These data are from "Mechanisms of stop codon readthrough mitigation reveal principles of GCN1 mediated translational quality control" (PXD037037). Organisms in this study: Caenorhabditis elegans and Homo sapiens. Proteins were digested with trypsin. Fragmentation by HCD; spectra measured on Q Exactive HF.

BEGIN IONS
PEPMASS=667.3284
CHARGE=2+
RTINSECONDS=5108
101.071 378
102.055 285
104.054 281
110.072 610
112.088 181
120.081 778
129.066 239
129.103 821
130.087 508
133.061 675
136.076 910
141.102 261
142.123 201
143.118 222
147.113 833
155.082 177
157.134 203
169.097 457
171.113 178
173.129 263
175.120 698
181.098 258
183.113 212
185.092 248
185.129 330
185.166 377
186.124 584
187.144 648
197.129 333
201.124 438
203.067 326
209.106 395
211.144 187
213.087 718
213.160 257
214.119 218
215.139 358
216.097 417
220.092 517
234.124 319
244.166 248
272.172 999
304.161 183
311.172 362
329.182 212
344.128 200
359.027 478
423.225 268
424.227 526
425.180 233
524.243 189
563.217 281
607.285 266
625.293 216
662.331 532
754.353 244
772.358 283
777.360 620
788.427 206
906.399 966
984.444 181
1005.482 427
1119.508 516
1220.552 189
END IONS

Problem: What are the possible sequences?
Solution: ITNVEDC[+57.0215]VLN[+0.9840]R
Probability correct: 0.98
Alternative assignments: none in contention

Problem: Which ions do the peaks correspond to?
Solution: 175.120 -> y1 +R; 662.331 -> y5; 777.360 -> y6 +D; 906.399 -> y7 +E; 1005.482 -> y8 +V; 1119.508 -> y9 +N; 1220.552 -> y10 +T; 215.139 -> b2 +IT; 329.182 -> b3 +N; 197.129 -> b2-H2O; 311.172 -> b3-H2O; 187.144 -> a2; 102.055 -> immonium E; 112.088 -> immonium R-NH3